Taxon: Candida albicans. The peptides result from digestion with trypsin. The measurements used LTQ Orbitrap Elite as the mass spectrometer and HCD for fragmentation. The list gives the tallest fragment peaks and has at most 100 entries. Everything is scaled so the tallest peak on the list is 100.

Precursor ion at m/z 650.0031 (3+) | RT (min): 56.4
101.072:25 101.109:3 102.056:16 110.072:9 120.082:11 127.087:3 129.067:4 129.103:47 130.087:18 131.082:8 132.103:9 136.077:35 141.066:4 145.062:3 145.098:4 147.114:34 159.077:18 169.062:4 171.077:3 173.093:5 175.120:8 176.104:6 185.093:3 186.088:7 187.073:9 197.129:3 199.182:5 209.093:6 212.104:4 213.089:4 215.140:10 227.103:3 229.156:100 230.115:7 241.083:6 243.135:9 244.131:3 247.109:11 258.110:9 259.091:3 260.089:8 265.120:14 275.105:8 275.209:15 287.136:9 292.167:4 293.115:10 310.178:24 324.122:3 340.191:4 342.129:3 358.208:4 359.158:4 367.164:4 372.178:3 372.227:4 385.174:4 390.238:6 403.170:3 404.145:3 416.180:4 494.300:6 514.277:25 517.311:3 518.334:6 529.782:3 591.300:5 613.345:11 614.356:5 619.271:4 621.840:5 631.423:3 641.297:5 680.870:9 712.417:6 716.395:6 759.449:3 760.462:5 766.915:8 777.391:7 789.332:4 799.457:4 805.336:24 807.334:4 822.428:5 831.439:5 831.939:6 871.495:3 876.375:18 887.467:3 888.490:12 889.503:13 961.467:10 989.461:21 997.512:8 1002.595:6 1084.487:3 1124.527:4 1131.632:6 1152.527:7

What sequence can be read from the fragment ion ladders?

The neutral mass of the precursor (m/z 650.0031, 3+) is 1946.987 Da.

From the C-terminus, the y series, with water plus one proton (19.018) as its origin:
y1 147.114: +128.096 = K
y2 275.209: +128.095 = K
y3 390.238: +115.029 = D
y4 518.334: +128.096 = K
y5 631.423: +113.089 = L/I
y6 760.462: +129.039 = E
y7 889.503: +129.041 = E
y8 1002.595: +113.092 = L/I
y9 1131.632: +129.037 = E
Last y ion to MH+: 816.36 = unidentified residues

From a start of one proton (1.007), the b ions read from the N-terminal end:
b2 159.077: +158.070 = a mass that would fit A + S, or G + T
b3 287.136: +128.059 = Q
b4 416.180: +129.044 = E

Given the precursor mass, the b ion at 416.180 and the y ion at 1131.632 break bonds that are 401.19 apart: unidentified residues

These steps get as far as [gap 158.070]QE[gap 401.19]ELEELKDKK, leaving the gaps open. I and L are not distinguished.

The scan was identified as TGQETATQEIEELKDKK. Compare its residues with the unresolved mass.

158.070 Da is TG, whose residues add up to 158.069.
401.19 Da is TATQ, whose residues add up to 401.191.
Total: 1946.980 Da calculated, 1946.987 Da from the precursor.

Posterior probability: 99%
Marked peaks: {"immonium Q": 101.072, "immonium K": 101.109, "immonium E": 102.056, "y1-H2O": 129.103, "y1-NH3": 130.087, "a2": 131.082, "b2-H2O": 141.066, "y1": 147.114, "b2": 159.077, "y2": 275.209, "b3": 287.136, "int QET": 359.158, "int EIE": 372.178, "y3-H2O": 372.227, "y3": 390.238, "b4": 416.180, "y4": 518.334, "y10-NH3++": 621.840, "y5": 631.423, "y11++": 680.870, "y12++": 716.395, "y6": 760.462, "y13++": 766.915, "y14-H2O++": 822.428, "y14++": 831.439, "y14++ iso1": 831.939, "y7-H2O": 871.495, "y7": 889.503, "y8": 1002.595, "y9": 1131.632}
Apparently also in the isolation window: RMEMAADALYK (2+, m/z 649.82): y2 310.178, y4 494.300, b5 619.271, b7 805.336, b8 876.375, b9 989.461, b10 1152.527